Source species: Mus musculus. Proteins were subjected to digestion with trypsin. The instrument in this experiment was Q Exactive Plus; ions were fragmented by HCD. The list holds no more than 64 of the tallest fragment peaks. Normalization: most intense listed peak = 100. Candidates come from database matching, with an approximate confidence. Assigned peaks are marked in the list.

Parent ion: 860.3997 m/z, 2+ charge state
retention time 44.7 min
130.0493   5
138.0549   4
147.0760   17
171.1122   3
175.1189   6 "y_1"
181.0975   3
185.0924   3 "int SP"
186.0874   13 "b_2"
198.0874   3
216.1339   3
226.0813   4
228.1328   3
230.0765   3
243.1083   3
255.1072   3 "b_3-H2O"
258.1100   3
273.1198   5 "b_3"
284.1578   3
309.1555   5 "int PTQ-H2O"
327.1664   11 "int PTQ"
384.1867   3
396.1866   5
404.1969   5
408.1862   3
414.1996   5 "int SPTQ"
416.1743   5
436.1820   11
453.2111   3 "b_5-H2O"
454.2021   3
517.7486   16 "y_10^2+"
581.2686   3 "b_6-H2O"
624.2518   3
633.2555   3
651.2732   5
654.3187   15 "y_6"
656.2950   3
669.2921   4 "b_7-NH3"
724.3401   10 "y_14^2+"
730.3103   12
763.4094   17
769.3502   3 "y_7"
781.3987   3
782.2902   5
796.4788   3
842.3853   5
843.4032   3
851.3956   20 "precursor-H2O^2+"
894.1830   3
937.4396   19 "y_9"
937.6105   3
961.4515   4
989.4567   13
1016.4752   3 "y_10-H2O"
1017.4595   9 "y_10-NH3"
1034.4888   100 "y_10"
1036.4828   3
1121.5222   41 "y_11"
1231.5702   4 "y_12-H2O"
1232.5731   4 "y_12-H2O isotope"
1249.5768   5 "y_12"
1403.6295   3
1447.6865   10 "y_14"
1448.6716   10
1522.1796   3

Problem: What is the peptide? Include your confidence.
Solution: QGSPTQSPPADTSFGSR
Confidence in the match: 0.99

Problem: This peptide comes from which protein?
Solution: Regulating synaptic membrane exocytosis protein 1 (Rims1, Q99NE5), residues 1021 to 1037.

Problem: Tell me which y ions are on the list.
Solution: y1, y6, y7, y9, y10, y11, y12 and y14.

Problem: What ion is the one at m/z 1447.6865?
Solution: The m/z 1447.6865 peak is y_14, meaning the last 14 residues (PTQSPPADTSFGSR), charge 1+.